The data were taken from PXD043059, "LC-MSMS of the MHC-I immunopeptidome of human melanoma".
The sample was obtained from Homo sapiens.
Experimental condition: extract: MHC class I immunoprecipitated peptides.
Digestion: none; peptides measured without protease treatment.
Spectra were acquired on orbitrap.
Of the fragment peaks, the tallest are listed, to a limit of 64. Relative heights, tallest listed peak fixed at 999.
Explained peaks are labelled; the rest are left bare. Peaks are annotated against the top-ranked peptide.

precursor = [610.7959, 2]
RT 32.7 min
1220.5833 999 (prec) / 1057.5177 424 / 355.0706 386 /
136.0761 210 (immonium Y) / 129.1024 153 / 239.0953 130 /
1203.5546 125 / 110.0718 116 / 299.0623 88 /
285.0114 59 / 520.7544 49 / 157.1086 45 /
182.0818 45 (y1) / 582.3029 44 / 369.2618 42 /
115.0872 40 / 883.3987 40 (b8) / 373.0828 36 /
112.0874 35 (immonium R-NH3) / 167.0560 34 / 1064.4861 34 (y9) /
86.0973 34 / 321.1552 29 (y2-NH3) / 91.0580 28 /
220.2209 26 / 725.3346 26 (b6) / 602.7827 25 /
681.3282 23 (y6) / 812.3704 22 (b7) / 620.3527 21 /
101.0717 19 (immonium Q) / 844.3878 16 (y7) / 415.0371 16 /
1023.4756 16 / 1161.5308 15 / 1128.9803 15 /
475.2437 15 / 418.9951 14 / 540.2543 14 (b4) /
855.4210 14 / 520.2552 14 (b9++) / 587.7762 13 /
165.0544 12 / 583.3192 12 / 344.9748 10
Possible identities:
1. RGYYGQSARY	90%
Chemical formula: C54H77N17O16; Precursor error: +3.1 ppm; Intensity explained: 43%; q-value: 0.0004; Species: Homo sapiens; Order taken from the database: G2-Y3, G5-Q6